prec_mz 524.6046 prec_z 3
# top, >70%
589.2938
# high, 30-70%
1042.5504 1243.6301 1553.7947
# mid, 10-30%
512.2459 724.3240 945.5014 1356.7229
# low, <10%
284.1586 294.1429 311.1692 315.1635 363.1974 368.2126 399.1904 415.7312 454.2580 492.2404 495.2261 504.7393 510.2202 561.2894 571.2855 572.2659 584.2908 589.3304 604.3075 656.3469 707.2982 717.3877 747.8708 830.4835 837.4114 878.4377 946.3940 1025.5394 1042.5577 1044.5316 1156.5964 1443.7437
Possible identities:
1) QSISNPDLKPETSR	99%
Monoisotopic mass: 1570.7951 Da
Matched intensity: 71%
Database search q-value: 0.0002
Species: Caulobacter vibrioides
Observed mass: 1570.792 Da
Peptide ends: one end was not made by the enzyme
Ions assigned: 589.29 y5+ | 1042.55 y9+ | 1243.63 y11+ | 724.32 b7-H2O+ | 512.25 b5-H2O+ | 945.50 y8+ | 1356.72 y12+ | 717.39 y6+ | 492.24 y4+ | 1156.60 y10+ | 1443.74 y13+ | 311.17 b3-H2O+ | 837.41 b8-H2O+ | 399.19 b4-NH3+ | 363.20 y3+ | 572.27 y5-NH3+ | 571.29 y5-H2O+ | 315.16 int. ISN

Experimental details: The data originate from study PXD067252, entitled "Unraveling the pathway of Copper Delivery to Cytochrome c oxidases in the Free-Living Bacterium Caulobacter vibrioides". The sample originates from Caulobacter vibrioides NA1000. Conditions of this sample: strain: NA1000; material: whole cells. Proteolytic enzyme: trypsin. Instrument: timsTOF Pro.